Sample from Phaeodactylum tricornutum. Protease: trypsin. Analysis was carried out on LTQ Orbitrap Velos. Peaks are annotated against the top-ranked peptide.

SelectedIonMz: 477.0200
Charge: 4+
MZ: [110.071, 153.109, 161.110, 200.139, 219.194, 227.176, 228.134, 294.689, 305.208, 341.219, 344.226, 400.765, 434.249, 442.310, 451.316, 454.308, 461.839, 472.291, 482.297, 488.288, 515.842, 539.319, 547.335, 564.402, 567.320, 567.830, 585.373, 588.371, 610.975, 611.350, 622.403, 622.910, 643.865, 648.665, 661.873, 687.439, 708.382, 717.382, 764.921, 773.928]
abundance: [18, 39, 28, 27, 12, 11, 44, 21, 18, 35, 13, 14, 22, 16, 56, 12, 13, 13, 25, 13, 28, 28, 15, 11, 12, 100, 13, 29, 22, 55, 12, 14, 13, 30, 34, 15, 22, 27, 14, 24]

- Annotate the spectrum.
  567.830 y7²⁺; 451.316 y1; 611.350 y8²⁺; 228.134 b2; 341.219 b3; 661.873 y9²⁺; 588.371 y2; 539.319 y6²⁺; 200.139 a2; 717.382 y10-H2O²⁺; 482.297 y5²⁺; 773.928 y11-H2O²⁺; 294.689 y2²⁺; 110.071 Imm-H; 687.439 y3; 400.765 y4²⁺; 344.226 y3²⁺; 454.308 b4; 227.176 internal IL

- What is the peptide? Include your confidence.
  1. LNILETSGNYLVHK(+304.21) [99%]

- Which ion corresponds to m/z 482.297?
  m/z 482.297 is labelled y5²⁺, which refers to the last 5 residues (YLVHK), charge 2+.

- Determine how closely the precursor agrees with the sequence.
  Using the theoretical m/z of 477.0241, one obtains an error of -8.7 ppm.